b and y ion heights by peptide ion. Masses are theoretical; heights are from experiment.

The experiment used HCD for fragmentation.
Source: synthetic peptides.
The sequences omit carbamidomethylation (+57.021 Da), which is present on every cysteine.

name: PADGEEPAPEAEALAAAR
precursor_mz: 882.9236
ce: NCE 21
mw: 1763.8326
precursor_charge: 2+
MZ: [169.10, 175.12, 246.16, 284.12, 317.19, 341.15, 388.23, 470.19, 499.77, 501.31, 572.35, 583.81, 599.23, 696.28, 701.39, 741.37, 767.32, 772.43, 798.88, 834.40, 998.53, 1069.56, 1166.62, 1295.66, 1481.72]
int: [40, 46, 59, 119, 49, 55, 63, 240, 24, 28, 48, 63, 851, 37, 52, 24, 240, 32, 59, 38, 361, 64, 999, 155, 33]
label: ["b(2)", "y(1)", "y(2)", "b(3)", "y(3)", "b(4)", "y(4)", "b(5)", "y(10)^2+", "y(5)", "y(6)", "y(12)^2+", "b(6)", "b(7)", "y(7)", "y(15)^2+", "b(8)", "y(8)", "y(16)^2+", "y(17)^2+", "y(10)", "y(11)", "y(12)", "y(13)", "y(15)"]

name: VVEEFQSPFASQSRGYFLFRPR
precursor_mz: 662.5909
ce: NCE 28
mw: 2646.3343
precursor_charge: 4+
MZ: [175.12, 199.14, 328.19, 457.23, 610.33, 639.34, 682.02, 731.04, 732.36, 774.06, 817.07, 914.98, 958.50]
int: [65, 359, 78, 64, 410, 506, 388, 480, 65, 410, 999, 131, 83]
label: ["y(1)", "b(2)", "b(3)", "b(4)", "y(15)^3+", "y(16)^3+", "y(17)^3+", "y(18)^3+", "b(6)", "y(19)^3+", "y(20)^3+", "y(15)^2+", "y(16)^2+"]

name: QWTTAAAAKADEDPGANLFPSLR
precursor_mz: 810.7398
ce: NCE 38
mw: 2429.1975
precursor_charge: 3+
MZ: [175.12, 288.20, 375.24, 416.19, 472.29, 517.24, 536.30, 619.36, 732.44, 815.42, 846.48, 917.52, 957.49, 974.54, 1071.59, 1186.62, 1315.66, 1430.69, 1501.73, 1629.82]
int: [341, 999, 30, 70, 577, 28, 37, 355, 124, 24, 166, 62, 26, 135, 883, 57, 51, 53, 138, 29]
label: ["y(1)", "y(2)", "y(3)", "b(3)", "y(4)", "b(4)", "y(10)^2+", "y(5)", "y(6)", "y(15)^2+", "y(7)", "y(8)", "y(19)^2+", "y(9)", "y(10)", "y(11)", "y(12)", "y(13)", "y(14)", "y(15)"]

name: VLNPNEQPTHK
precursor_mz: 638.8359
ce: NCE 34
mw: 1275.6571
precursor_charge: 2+
MZ: [147.11, 213.16, 284.17, 327.20, 427.21, 475.74, 482.27, 532.76, 610.33, 739.37, 853.42, 950.47, 1064.51]
int: [42, 497, 61, 130, 29, 470, 390, 155, 45, 131, 157, 999, 306]
label: ["y(1)", "b(2)", "y(2)", "b(3)", "y(7)^2+", "y(8)^2+", "y(4)", "y(9)^2+", "y(5)", "y(6)", "y(7)", "y(8)", "y(9)"]

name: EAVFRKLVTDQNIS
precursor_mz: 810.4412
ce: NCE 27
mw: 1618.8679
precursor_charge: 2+
MZ: [201.09, 219.13, 300.16, 333.18, 447.22, 461.24, 472.29, 522.81, 580.33, 587.33, 603.32, 644.36, 660.87, 677.31, 701.38, 710.40, 731.42, 745.92, 757.92, 776.38, 844.50, 889.46, 943.57, 1017.56, 1044.62, 1159.65, 1287.71, 1320.73, 1401.75]
int: [132, 34, 92, 32, 23, 126, 12, 20, 175, 15, 81, 134, 44, 75, 999, 38, 112, 51, 940, 41, 230, 14, 429, 21, 105, 294, 88, 29, 44]
label: ["b(2)", "y(2)", "b(3)", "y(3)", "b(4)", "y(4)", "b(8)^2+", "b(9)^2+", "b(10)^2+", "y(10)^2+", "b(5)", "b(11)^2+", "y(11)^2+", "y(6)", "b(12)^2+", "y(12)^2+", "b(6)", "y(13)^2+", "b(13)^2+", "y(7)", "b(7)", "y(8)", "b(8)", "y(9)", "b(9)", "b(10)", "b(11)", "y(11)", "b(12)"]